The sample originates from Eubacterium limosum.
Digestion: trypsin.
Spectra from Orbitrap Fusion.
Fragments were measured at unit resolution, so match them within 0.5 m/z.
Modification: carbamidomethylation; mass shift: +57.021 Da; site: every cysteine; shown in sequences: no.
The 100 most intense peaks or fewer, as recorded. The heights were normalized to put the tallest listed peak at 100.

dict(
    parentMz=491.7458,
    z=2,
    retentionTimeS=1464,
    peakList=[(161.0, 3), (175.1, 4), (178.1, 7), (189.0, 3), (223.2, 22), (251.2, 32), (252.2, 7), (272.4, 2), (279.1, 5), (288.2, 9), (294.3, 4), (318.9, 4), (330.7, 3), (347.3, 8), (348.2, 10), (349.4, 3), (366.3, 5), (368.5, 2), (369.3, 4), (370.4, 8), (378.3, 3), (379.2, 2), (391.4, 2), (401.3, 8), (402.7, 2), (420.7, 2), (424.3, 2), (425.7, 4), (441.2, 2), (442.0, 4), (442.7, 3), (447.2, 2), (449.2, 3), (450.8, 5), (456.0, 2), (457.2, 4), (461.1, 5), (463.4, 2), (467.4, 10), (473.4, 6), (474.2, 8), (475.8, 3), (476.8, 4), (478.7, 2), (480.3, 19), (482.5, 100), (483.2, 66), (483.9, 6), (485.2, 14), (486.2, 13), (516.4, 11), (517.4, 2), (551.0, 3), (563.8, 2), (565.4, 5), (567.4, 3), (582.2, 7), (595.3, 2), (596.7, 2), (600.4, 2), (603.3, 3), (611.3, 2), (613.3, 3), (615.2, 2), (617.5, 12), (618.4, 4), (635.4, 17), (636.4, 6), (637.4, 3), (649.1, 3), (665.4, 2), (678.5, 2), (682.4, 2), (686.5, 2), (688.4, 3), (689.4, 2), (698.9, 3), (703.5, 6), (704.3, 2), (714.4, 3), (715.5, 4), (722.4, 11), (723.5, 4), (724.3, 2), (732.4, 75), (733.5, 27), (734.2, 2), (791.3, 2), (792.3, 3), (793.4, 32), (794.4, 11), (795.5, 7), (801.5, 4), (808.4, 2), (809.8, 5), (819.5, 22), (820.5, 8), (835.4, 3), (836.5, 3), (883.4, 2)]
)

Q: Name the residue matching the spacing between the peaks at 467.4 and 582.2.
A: The two peaks differ by 114.8; this matches aspartate (D), residue mass 115.0.

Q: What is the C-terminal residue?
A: The residue is arginine (R).

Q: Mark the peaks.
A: y1 +R = 175.1, y2 +I = 288.2, y3 +I = 401.3, y4 +D = 516.4, y5 +T = 617.5, y6 +D = 732.4, y7 +S = 819.5, b2 +YS = 251.2, b4 +DT = 467.4, b5 +D = 582.2, y6-18 = 714.4, y7-18 = 801.5, b3-18 = 348.2, b4-18 = 449.2, a2 = 223.2, precursor-18^2 = 482.5, y4 isotope = 517.4, y5 isotope = 618.4, y6 isotope = 733.5, y7 isotope = 820.5

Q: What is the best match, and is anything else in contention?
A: YSDTDIIR
Certainty: high

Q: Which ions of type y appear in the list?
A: y1, y2, y3, y4, y5, y6 and y7.